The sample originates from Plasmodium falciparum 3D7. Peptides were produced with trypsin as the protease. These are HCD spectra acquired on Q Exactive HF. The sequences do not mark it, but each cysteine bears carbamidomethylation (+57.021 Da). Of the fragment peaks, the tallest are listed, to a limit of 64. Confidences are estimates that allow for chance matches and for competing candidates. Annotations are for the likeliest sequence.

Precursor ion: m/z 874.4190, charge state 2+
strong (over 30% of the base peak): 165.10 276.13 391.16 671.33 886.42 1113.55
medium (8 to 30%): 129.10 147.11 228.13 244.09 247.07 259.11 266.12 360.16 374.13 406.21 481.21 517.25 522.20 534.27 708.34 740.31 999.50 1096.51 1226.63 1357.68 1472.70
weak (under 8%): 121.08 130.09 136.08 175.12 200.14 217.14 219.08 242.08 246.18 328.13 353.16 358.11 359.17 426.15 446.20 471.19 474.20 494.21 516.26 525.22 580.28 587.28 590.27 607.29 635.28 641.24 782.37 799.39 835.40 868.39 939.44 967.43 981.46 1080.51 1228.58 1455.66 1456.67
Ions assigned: {"y1": 147.11, "y2": 246.18, "y3": 406.21, "y4": 534.27, "y5": 671.33, "y6": 799.39, "y7": 886.42, "y8": 999.50, "y9": 1113.55, "y10": 1226.63, "y11": 1357.68, "y12": 1472.70, "b2": 276.13, "b3": 391.16, "b4": 522.20, "b5": 635.28, "y1-H2O": 129.10, "y1-NH3": 130.09, "y4-H2O": 516.26, "y4-NH3": 517.25, "y9-NH3": 1096.51, "y12-NH3": 1455.66, "b2-NH3": 259.11, "b3-NH3": 374.13, "a4": 494.21, "a5": 607.29, "int(LN-CO)": 200.14, "int(DM-CO)": 219.08, "int(LN)": 228.13, "int(QD)": 244.09, "int(DM)": 247.07, "int(QH)": 266.12, "int(SQH)": 353.16, "int(MLN)": 359.17, "int(DML)": 360.16, "int(HQC)": 426.15, "int(DMLN)": 474.20, "int(SQHQ)": 481.21, "int(HQCV)": 525.22, "y12-NH3 iso1": 1456.67}
Rank 1: FQDMLNISQHQCVK
Confidence: 99%
Also possible: nothing close
Mods: only the fixed ones | Calculated monoisotopic mass: 1746.8182 Da | Precursor error: +3.0 ppm | Explained intensity: 78% | Bond coverage: 12 of 13 | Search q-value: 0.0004 | Order not fixed by the main ion series: F1-Q2